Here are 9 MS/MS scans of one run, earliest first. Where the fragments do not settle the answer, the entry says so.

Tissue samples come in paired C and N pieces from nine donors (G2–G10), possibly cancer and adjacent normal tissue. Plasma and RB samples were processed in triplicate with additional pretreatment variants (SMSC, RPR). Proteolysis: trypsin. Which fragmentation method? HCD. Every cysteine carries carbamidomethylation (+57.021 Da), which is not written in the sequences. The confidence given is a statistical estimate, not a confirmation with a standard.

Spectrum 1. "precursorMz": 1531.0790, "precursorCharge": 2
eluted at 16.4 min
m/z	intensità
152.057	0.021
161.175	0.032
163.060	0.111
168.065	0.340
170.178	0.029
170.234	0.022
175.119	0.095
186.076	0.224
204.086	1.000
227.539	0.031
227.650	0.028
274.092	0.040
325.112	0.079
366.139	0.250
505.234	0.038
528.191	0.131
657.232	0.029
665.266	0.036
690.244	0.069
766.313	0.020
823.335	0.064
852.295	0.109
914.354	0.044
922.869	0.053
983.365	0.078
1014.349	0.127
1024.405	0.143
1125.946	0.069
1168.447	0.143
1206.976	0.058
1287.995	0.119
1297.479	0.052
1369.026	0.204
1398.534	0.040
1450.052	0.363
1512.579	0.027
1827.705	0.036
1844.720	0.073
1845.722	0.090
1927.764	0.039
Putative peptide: FANNTEGQCGTCTNDR with an N-glycan of about 1216 Da, composition not settled, 0.90
What each peak is: 204.086 is oxonium HexNAc, 168.065 is oxonium HexNAc-2H2O, 366.139 is oxonium HexHexNAc, 186.076 is oxonium HexNAc-H2O, 1369.026 is Y5(2+), 1168.447 is y10, 1024.405 is Y1(2+), 528.191 is oxonium Hex2HexNAc, 1287.995 is Y4(2+), 175.119 is y1, 1845.722 is Y0 iso1, 983.365 is y8, 1844.720 is Y0, 1125.946 is Y2(2+), 823.335 is y7, 1206.976 is Y3(2+), 922.869 is Y0(2+), 1297.479 is y11, 1398.534 is y12, 505.234 is y4, 665.266 is y5, 1512.579 is y13, 766.313 is y6

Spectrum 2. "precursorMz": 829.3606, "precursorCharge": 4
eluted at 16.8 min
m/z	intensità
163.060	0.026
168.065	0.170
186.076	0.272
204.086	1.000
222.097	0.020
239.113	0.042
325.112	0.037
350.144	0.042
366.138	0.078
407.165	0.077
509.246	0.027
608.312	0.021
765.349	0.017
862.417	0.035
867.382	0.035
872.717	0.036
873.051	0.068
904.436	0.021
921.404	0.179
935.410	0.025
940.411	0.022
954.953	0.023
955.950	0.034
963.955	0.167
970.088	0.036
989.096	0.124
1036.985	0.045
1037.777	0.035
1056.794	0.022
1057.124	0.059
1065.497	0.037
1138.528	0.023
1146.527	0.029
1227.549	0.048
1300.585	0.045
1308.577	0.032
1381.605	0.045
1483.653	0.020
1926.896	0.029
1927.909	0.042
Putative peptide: HTGNVVITNCSAAHSR, glycosylated (about 1591 Da of glycan, composition uncertain), 0.90
What each peak is: 204.086 is oxonium HexNAc, 186.076 is oxonium HexNAc-H2O, 168.065 is oxonium HexNAc-2H2O, 963.955 is Y1(2+), 366.138 is oxonium HexHexNAc, 873.051 is Y5(3+) iso1, 1227.549 is Y4(2+), 1036.985 is Y1+Fuc(2+), 239.113 is b2, 1927.909 is Y1 iso1, 1065.497 is Y2(2+), 872.717 is Y5(3+), 862.417 is Y0(2+), 1308.577 is b13-17, 1926.896 is Y1, 1146.527 is Y3(2+), 509.246 is b5, 1138.528 is Y2+Fuc(2+), 608.312 is b6

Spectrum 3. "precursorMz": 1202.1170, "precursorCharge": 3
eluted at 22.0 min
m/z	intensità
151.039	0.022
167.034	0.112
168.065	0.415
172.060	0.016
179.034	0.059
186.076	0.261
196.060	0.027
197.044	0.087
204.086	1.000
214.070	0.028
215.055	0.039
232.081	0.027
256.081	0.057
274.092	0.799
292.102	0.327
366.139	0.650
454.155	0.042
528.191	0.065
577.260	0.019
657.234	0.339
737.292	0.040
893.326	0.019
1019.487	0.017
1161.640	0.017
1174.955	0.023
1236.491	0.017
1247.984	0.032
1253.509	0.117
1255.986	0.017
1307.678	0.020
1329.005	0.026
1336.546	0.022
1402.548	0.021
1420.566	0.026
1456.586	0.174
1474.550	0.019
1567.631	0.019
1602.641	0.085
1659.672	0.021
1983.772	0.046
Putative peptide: N[Glycan:HexNAc4Hex5Fuc1NeuAc2]TTAECWDEK, 0.90
What each peak is: 204.086 is oxonium HexNAc, 274.092 is oxonium NeuAc-H2O, 366.139 is oxonium HexHexNAc, 168.065 is oxonium HexNAc-2H2O, 657.234 is oxonium HexHexNAcNeuAc, 292.102 is oxonium NeuAc, 186.076 is oxonium HexNAc-H2O, 1456.586 is Y1, 1253.509 is Y0, 1602.641 is Y1+Fuc, 528.191 is oxonium Hex2HexNAc, 1983.772 is Y4, 737.292 is y5, 1659.672 is Y2, 577.260 is y4

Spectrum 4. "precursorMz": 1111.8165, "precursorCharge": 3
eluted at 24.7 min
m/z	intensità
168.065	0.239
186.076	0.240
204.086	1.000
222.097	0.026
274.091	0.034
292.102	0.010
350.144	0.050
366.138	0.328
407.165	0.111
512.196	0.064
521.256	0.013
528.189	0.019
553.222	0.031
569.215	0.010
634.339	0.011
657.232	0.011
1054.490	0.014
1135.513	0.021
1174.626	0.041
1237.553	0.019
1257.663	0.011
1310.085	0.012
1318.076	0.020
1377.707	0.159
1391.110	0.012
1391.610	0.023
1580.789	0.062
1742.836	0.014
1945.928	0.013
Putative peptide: IVDVNLTSEGK carrying about 2159 Da of N-glycan of unsettled composition, 0.90
What each peak is: 204.086 is oxonium HexNAc, 366.138 is oxonium HexHexNAc, 186.076 is oxonium HexNAc-H2O, 168.065 is oxonium HexNAc-2H2O, 1377.707 is Y1, 512.196 is oxonium HexHexNAcFuc, 1580.789 is Y2, 1174.626 is Y0, 528.189 is oxonium Hex2HexNAc, 1742.836 is Y3, 521.256 is y5, 634.339 is y6

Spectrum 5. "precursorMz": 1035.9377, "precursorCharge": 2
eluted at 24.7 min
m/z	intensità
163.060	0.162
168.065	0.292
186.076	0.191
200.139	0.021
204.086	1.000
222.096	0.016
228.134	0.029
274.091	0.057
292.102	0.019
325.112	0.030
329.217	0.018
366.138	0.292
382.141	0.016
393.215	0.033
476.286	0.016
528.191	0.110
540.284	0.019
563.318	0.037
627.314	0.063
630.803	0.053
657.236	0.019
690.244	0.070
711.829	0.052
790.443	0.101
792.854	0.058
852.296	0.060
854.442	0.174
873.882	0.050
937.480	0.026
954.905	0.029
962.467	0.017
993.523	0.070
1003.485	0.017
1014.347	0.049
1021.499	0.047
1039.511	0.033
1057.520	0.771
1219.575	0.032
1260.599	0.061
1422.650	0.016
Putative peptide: NISFM[Oxidation]VK plus an N-glycan near 1216 Da; its composition is open, 0.90
What each peak is: 204.086 is oxonium HexNAc, 1057.520 is Y1, 168.065 is oxonium HexNAc-2H2O, 366.138 is oxonium HexHexNAc, 186.076 is oxonium HexNAc-H2O, 854.442 is Y0, 528.191 is oxonium Hex2HexNAc, 627.314 is y5, 1260.599 is Y2, 792.854 is Y4(2+), 630.803 is Y2(2+), 711.829 is Y3(2+), 873.882 is Y5(2+), 563.318 is y5-64, 393.215 is y3, 228.134 is b2, 200.139 is a2, 540.284 is y4, 329.217 is y3-64, 1422.650 is Y3, 382.141 is internal-SFM[Oxidation], 476.286 is y4-64

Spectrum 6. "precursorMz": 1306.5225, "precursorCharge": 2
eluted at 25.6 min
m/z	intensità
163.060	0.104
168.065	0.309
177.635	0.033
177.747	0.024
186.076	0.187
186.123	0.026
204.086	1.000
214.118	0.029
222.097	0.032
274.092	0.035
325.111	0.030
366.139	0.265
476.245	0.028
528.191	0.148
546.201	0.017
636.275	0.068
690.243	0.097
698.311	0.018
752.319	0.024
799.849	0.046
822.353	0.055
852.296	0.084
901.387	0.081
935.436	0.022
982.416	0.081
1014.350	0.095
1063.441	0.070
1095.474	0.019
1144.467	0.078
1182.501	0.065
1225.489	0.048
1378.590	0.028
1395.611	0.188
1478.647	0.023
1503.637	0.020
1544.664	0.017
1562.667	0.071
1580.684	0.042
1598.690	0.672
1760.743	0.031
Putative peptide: NVSCLWCNTNK carrying about 1216 Da of N-glycan of unsettled composition, 0.90
What each peak is: 204.086 is oxonium HexNAc, 1598.690 is Y1, 168.065 is oxonium HexNAc-2H2O, 366.139 is oxonium HexHexNAc, 1395.611 is Y0, 186.076 is oxonium HexNAc-H2O, 528.191 is oxonium Hex2HexNAc, 982.416 is Y3(2+), 901.387 is Y2(2+), 1144.467 is Y5(2+), 1063.441 is Y4(2+), 636.275 is y5, 1182.501 is y9, 822.353 is y6, 799.849 is Y1(2+), 214.118 is b2, 476.245 is y4, 186.123 is a2, 935.436 is y7, 1095.474 is y8, 698.311 is Y0(2+)

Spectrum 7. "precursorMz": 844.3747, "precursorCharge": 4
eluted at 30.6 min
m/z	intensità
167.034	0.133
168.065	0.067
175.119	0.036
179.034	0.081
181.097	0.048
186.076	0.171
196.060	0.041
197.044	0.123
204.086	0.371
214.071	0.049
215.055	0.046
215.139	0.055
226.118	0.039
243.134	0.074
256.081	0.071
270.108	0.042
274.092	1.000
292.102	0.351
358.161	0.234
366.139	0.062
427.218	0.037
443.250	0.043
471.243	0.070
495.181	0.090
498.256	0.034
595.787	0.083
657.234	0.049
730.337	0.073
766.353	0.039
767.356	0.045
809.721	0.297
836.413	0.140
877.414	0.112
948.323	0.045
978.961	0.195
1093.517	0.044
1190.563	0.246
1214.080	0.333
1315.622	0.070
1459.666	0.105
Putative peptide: no reliable match

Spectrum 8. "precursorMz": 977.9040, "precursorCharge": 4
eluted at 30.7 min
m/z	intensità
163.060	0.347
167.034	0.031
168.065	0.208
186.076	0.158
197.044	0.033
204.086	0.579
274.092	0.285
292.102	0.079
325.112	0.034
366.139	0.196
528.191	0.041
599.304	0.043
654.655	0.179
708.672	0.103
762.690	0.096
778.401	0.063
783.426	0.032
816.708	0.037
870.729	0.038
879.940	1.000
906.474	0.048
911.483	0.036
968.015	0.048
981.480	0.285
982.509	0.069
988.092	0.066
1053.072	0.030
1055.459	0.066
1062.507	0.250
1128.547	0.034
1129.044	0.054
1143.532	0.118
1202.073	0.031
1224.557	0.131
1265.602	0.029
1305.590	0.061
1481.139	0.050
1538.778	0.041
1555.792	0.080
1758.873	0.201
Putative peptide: SANSTLAQALHWTR carrying about 2351 Da of N-glycan of unsettled composition, taking the precursor as the M+2 isotope peak, 0.90
What each peak is: 879.940 is Y1(2+), 204.086 is oxonium HexNAc, 981.480 is Y2(2+), 1062.507 is Y3(2+), 168.065 is oxonium HexNAc-2H2O, 1758.873 is Y1, 366.139 is oxonium HexHexNAc, 654.655 is Y2(3+), 186.076 is oxonium HexNAc-H2O, 1224.557 is Y5(2+), 1143.532 is Y4(2+), 708.672 is Y3(3+), 762.690 is Y4(3+), 1555.792 is Y0, 982.509 is y8, 778.401 is Y0(2+), 599.304 is y4, 528.191 is oxonium Hex2HexNAc, 816.708 is Y5(3+), 911.483 is y7, 783.426 is y6

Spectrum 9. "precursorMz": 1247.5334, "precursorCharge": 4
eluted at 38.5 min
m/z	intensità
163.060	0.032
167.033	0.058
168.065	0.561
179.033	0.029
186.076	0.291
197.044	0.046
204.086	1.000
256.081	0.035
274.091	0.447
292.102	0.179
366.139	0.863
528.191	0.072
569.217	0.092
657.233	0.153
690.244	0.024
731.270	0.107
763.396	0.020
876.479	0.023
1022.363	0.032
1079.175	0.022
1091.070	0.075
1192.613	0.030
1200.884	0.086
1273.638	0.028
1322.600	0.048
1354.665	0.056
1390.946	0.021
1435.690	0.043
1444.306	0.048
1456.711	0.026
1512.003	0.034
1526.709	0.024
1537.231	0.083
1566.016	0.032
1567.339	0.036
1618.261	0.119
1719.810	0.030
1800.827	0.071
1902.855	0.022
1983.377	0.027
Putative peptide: no reliable match